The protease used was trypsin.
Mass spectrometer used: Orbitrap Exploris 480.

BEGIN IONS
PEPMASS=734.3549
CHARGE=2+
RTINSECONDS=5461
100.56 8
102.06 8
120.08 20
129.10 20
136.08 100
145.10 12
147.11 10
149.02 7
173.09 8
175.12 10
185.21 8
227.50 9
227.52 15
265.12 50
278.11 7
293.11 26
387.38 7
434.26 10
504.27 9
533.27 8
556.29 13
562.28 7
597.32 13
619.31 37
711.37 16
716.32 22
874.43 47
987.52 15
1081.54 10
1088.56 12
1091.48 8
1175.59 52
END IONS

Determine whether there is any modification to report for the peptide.
No, none.

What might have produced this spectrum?
YESTLYNYSSLK, 99%

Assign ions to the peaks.
Imm-Y (136.08), y10+ (1175.59), a2+ (265.12), y7+ (874.43), b2+ (293.11), y1-H2O+ (129.10), y6+ (711.37), y8+ (987.52), y5+ (597.32), y9+ (1088.56), y4+ (434.26), y1+ (147.11), Imm-E (102.06), int. YN (278.11)

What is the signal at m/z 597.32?
The peak at m/z 597.32 is y5+: the last 5 residues (YSSLK), charge 1+.

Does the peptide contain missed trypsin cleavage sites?
None were missed.

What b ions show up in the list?
b2.

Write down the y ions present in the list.
y1, y4, y5, y6, y7, y8, y9 and y10.